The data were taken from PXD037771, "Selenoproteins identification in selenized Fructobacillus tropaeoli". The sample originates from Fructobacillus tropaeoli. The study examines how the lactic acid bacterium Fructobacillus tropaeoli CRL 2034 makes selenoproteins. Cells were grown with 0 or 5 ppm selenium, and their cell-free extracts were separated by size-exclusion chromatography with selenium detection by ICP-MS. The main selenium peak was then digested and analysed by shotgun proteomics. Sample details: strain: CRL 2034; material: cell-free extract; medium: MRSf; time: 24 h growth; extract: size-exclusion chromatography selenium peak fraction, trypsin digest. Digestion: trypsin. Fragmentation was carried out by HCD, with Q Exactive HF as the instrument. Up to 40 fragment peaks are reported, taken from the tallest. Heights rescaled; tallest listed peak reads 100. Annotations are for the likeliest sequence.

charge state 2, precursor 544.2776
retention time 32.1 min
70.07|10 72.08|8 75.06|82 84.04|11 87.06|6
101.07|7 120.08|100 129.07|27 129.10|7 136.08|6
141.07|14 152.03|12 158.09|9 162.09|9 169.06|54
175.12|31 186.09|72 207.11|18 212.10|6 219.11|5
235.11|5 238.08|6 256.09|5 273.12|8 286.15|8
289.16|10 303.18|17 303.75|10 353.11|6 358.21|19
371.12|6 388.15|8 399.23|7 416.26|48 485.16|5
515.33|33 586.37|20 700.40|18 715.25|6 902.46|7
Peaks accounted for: 175.12 is y(1) | 303.18 is y(2) | 416.26 is y(3) | 515.33 is y(4) | 586.37 is y(5) | 700.40 is y(6) | 902.46 is y(8) | 186.09 is b(2) | 273.12 is b(3) | 388.15 is b(4) | 286.15 is y(2)-NH3 | 399.23 is y(3)-NH3 | 169.06 is b(2)-NH3 | 256.09 is b(3)-NH3 | 371.12 is b(4)-NH3 | 485.16 is b(5)-NH3 | 158.09 is a(2) | 72.08 is Imm-V | 84.04 is Imm-Q-NH3 | 87.06 is Imm-N | 101.07 is Imm-Q
Peptide call: GQSDNAVLQR
Assignment confidence: near certain, 98%
Molecular formula: C43H74N16O17 | Theoretical neutral mass: 1086.5418 Da | Precursor mass error: -1.0 ppm | Intensity explained: 52% | Bond coverage: 8 of 9 | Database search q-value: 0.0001 | Protein: Threonine--tRNA ligase (thrS, A0A3F3GWV5) | Protein positions: 211-220